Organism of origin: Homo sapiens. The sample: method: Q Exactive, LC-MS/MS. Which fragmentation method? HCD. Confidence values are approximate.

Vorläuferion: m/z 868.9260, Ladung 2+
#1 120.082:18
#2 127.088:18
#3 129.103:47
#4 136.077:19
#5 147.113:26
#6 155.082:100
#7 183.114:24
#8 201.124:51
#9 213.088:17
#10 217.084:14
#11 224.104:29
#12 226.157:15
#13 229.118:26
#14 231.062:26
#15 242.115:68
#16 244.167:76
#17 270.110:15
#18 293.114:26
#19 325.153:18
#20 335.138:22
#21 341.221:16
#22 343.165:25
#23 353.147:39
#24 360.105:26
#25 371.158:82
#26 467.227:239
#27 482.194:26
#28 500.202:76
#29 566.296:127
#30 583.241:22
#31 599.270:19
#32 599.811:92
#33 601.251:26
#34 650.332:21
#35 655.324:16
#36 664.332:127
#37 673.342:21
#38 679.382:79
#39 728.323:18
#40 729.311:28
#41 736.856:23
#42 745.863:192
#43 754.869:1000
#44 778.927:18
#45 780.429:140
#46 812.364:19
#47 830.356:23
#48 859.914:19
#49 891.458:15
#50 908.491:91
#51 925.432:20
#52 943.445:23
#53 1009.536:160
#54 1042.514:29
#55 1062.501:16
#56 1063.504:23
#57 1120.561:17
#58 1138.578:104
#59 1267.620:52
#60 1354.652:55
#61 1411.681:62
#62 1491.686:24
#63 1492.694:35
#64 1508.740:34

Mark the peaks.
127.088 is PG-CO internal, 136.077 is imm Y, 155.082 is PG internal, 201.124 is a2, 213.088 is DP internal, 217.084 is SE internal, 224.104 is PGS-H2O internal, 229.118 is b2, 242.115 is PGS internal, 270.110 is DPG internal, 293.114 is y2-H2O, 371.158 is PGSE internal, 467.227 is y3, 500.202 is PGSEE internal, 566.296 is y4, 599.270 is b6, 601.251 is PGSEET internal, 679.382 is y5, 728.323 is b7, 745.863 is y13-H2O(2+), 754.869 is y13(2+), 780.429 is y6, 859.914 is precursor-H2O(2+), 891.458 is y7-NH3, 908.491 is y7, 1009.536 is y8, 1120.561 is y9-H2O, 1138.578 is y9, 1267.620 is y10, 1354.652 is y11, 1411.681 is y12, 1491.686 is y13-NH3, 1492.694 is y13-NH3+i, 1508.740 is y13

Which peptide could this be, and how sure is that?
LDPGSEETQTLVREY
Est. probability: 0.99
Next best: none

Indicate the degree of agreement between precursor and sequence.
Calculation gives m/z 868.9205, hence an error of +6.3 ppm.

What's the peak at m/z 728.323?
Assignment for m/z 728.323: b7, i.e. the first 7 residues (LDPGSEE), charge 1+.

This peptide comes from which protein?
Elongation factor 1-gamma (EEF1G, P26641), residues 402 to 416.

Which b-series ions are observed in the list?
b2, b6 and b7.